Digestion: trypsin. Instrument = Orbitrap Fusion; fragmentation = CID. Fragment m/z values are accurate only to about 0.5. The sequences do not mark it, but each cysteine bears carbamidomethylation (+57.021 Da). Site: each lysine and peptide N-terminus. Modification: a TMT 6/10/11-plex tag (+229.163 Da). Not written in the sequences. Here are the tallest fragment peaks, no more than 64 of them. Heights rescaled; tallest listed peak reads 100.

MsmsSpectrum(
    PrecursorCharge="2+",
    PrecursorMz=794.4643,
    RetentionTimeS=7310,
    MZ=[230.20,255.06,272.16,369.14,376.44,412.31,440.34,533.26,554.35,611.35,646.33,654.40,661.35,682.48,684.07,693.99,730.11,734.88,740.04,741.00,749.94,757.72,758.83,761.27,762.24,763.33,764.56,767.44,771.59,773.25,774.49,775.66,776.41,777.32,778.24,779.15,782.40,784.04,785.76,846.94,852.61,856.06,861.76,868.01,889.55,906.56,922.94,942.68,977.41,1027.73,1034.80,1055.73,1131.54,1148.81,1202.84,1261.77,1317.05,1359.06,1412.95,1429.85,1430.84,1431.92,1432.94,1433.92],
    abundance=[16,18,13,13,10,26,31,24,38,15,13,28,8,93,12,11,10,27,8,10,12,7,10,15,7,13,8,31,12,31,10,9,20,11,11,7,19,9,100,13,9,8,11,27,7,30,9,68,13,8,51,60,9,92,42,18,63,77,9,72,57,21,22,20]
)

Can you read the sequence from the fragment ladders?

Taking the precursor at m/z 794.4643 with its charge of 2+, we get a neutral mass of 1586.914 Da.

y series, C-terminal residue first, counted from water plus a proton (19.018):
y2 272.16: +253.14 = a gap (could be P + R, in either order)
y4 533.26: +261.10 = a gap (could be C(+57.02) + T, or F + N, or M(+15.99) + N, in either order)
y5 646.33: +113.07 = L/I
y7 906.56: +260.23 = a gap (could be E + M, or F + L/I, or L/I + M(+15.99), or P + Y, in either order)
y? 1034.80: +128.24 = a gap (could be Q, or A + G, in either order)
y? 1148.81: +114.01 = N
y? 1261.77: +112.96 = L/I
Whole peptide (MH+) minus the last y ion: 326.15 = P with the terminal +229.16

b series | from N-terminus | start H+ (1.007):
b2 440.34: +439.33 = a gap (could be L/I + P, after taking off the terminal +229.16, in either order)
b3 554.35: +114.01 = N
b4 611.35: +57.00 = G
b5 682.48: +71.13 = A
b7 942.68: +260.20 = a gap (could be E + M, or F + L/I, or L/I + M(+15.99), or P + Y, in either order)
b8 1055.73: +113.05 = L/I
b9 1202.84: +147.11 = F
Spacing between the final b ion and MH+ minus water: 367.07 = a gap, left open

The complement of y 272.16 lies 113.93 from b 1202.84: N

Reading, N- to C-terminus: PLNGA<260.20>LFN<253.14> (unresolved stretches are given as masses). L stands for leucine or isoleucine, which have the same mass.

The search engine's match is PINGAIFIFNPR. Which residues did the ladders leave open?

260.20 = IF (calculated 260.152)
253.14 = PR (calculated 253.154)
Total: 1586.914 Da calculated, 1586.914 Da from the precursor.

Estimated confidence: 99%
Identified fragments: 785.76 prec-H2O++, 682.48 b5+, 1148.81 y10+, 942.68 b7+, 1055.73 b8+, 1034.80 y9+, 1202.84 b9+, 554.35 b3+, 440.34 b2+, 906.56 y7+, 654.40 a5+, 412.31 a2+, 533.26 y4+, 1261.77 y11+, 611.35 b4+, 646.33 y5+, 272.16 y2+, 1027.73 a8+, 889.55 y7-NH3+